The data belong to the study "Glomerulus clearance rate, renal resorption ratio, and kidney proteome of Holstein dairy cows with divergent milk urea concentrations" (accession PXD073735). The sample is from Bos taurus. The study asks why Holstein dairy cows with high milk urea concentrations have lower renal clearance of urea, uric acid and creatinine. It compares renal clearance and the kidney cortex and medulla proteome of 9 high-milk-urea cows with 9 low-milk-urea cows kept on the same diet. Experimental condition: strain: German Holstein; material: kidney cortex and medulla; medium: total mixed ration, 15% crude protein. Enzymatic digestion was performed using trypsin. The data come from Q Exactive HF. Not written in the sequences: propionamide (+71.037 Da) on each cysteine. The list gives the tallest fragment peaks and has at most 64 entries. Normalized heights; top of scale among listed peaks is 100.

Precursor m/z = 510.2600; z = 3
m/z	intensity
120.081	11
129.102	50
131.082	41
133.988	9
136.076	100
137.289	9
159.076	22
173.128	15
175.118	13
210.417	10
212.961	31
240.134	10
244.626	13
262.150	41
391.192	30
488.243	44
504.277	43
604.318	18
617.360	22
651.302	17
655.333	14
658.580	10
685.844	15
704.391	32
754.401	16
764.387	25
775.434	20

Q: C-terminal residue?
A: Arginine [R].

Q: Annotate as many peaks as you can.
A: y1+ +R = 175.118, y2+ +S = 262.150, y3+ +E = 391.192, y4+ +P = 488.243, y4++ = 244.626, y5+ +Y = 651.302, y6+ +L = 764.387, y10++ = 604.318, y11++ +Y = 685.844, b2+ +SA = 159.076, a2+ = 131.082, Imm-Y = 136.076

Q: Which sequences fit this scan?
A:
1. SAYSLDKLYPESR - 0.99

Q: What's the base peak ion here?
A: The annotation at m/z 136.076 is Imm-Y, which stands for the immonium ion of tyrosine.

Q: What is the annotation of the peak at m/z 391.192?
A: m/z 391.192 is y3+: the last 3 residues (ESR), charge 1+.

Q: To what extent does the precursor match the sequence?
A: From the calculated m/z, 510.2596, an error of +0.8 ppm follows.

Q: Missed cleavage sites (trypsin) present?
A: The chain stayed uncut after K7, which makes 1.